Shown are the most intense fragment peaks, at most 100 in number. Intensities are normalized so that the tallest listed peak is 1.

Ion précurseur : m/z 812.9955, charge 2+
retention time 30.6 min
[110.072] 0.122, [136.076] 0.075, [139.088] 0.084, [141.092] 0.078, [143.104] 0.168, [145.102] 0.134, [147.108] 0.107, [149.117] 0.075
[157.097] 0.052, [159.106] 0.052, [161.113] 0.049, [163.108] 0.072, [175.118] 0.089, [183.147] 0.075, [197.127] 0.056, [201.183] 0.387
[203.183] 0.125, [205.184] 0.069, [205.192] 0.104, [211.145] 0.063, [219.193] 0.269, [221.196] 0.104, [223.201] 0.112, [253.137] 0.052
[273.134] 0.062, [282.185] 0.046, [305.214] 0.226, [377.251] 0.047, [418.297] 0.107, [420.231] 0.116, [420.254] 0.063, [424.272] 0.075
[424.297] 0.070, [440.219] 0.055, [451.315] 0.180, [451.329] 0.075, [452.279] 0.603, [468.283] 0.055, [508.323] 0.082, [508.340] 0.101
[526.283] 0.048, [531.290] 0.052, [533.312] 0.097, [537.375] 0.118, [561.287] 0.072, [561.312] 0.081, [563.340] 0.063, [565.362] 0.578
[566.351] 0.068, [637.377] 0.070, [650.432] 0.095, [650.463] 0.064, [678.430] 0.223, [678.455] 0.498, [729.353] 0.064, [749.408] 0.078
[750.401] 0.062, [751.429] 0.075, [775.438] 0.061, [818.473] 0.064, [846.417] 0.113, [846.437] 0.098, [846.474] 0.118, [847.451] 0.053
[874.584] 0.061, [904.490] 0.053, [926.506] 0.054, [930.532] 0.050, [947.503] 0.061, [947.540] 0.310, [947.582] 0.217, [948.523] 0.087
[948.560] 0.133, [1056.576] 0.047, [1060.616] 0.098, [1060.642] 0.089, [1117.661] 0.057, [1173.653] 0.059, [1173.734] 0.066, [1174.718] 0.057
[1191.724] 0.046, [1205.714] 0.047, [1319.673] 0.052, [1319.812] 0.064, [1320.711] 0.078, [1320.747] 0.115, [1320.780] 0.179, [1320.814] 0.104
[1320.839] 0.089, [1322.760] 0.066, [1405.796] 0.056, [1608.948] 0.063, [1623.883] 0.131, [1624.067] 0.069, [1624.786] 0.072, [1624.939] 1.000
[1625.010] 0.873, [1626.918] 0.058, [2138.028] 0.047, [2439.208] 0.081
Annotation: 451.315 (y_1 +K(+304.21)), 508.340 (y_2 +G), 637.377 (y_3 +E), 751.429 (y_4 +N), 947.540 (y_6 +PV), 1060.642 (y_7 +L), 1173.734 (y_8 +L), 452.279 (b_1 +(+304.21)-F), 565.362 (b_2 +L), 678.455 (b_3 +L), 874.584 (b_5 +PV), 1117.661 (b_7 +NE), 930.532 (y_6-NH3), 537.375 (a_2), 650.463 (a_3), 440.219 (PVNE internal), 305.214 (intact tag)
Proposed sequence: (+304.21)-FLLPVNEGK(+304.21)
Chance of being right: 99%
Chemical formula: C62[13C]14H125N17[15N]2O19
Precursor mass error: -2.8 ppm
Cleavages seen: 7 of 8
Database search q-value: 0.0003
From protein: Ribosome maturation protein SBDS (SBDS, A0ABI7XM75)
Position in protein: 176-184

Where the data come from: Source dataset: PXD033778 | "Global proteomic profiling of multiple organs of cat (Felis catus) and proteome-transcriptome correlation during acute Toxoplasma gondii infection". Organism(s): Felis catus. Conditions of this sample: time: 7 days post-infection. Digestion enzyme: trypsin. Data acquired on TripleTOF 5600.